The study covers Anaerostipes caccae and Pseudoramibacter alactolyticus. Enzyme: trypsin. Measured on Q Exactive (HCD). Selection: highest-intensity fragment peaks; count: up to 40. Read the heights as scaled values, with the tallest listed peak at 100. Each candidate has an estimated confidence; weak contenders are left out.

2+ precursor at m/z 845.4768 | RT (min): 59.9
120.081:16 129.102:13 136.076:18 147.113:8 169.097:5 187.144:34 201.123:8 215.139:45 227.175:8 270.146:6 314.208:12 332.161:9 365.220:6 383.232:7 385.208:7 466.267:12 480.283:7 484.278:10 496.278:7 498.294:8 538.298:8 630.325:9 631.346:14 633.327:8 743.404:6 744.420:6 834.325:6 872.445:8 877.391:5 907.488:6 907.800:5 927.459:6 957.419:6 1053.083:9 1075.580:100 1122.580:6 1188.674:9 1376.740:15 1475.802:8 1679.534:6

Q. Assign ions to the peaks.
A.
m/z 129.10: y1-H2O
m/z 136.08: Y immonium
m/z 147.11: y1
m/z 169.10: PA internal
m/z 187.14: a2
m/z 215.14: b2
m/z 314.21: b3
m/z 332.16: PAY internal
m/z 383.23: b4-H2O
m/z 484.28: b5-H2O
m/z 538.30: y10++
m/z 630.33: PAYLNA internal
m/z 631.35: y6
m/z 744.42: y7
m/z 907.49: y8
m/z 1075.58: y10
m/z 1188.67: y11
m/z 1376.74: y13
m/z 1475.80: y14

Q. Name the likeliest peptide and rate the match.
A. TLVSTLPAYLNALEGK
Confidence in the match: 99%

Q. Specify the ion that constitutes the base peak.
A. That's y10 at m/z 1075.580, in other words the last 10 residues (PAYLNALEGK), charge 1+.

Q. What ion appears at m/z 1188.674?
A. For m/z 1188.674, the assignment is y11: the last 11 residues (LPAYLNALEGK), charge 1+.

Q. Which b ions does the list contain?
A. b2 and b3.

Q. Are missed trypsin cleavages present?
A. No missed cleavages.